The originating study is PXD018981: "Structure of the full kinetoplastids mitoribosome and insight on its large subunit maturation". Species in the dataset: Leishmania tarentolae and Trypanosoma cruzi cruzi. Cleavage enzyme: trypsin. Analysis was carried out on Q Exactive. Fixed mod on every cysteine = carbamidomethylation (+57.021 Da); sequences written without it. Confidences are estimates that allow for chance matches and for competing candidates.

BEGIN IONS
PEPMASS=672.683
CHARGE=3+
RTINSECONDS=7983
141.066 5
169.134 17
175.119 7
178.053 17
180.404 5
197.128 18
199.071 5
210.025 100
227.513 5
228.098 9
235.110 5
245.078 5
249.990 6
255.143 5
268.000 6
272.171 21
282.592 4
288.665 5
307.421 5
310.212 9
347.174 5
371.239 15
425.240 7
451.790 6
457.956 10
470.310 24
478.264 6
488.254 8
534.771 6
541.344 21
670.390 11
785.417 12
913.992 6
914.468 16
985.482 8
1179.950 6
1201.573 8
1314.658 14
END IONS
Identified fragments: 175.119: y1 +R; 272.171: y2 +P; 371.239: y3 +V; 470.310: y4 +V; 541.344: y5 +A; 670.390: y6 +E; 785.417: y7 +N[+0.9840]; 914.468: y8 +E; 1201.573: y11 +DTA; 1314.658: y12 +I; 255.143: y2-NH3; 534.771: y10-H2O++; 141.066: b2-H2O; 228.098: b3-H2O; 488.254: b5-H2O; 169.134: internal PV-CO; 197.128: internal PV; 235.110: internal SF; 245.078: internal EN[+0.9840]; 310.212: internal LPV; 425.240: internal PVID
Proposed sequence: GTSFLPVIDTAEN[+0.9840]EAVVPR
Conf.: 99%
Modified residues: deamidation on N13; Chemical formula: C89H142N22O31; Monoisotopic mass: 2015.0211 Da; Explained intensity: 54%; Backbone bonds with an ion: 10 of 18; Source protein: Transketolase-like pyrimidine-binding domain-containing protein (ECC02_003655, A0A7J6YAD1); Residues: 858-876; Taxon: Trypanosoma cruzi; Measured neutral mass: 2015.027 Da; Stretches of unproven order: G1-V7, D9-A11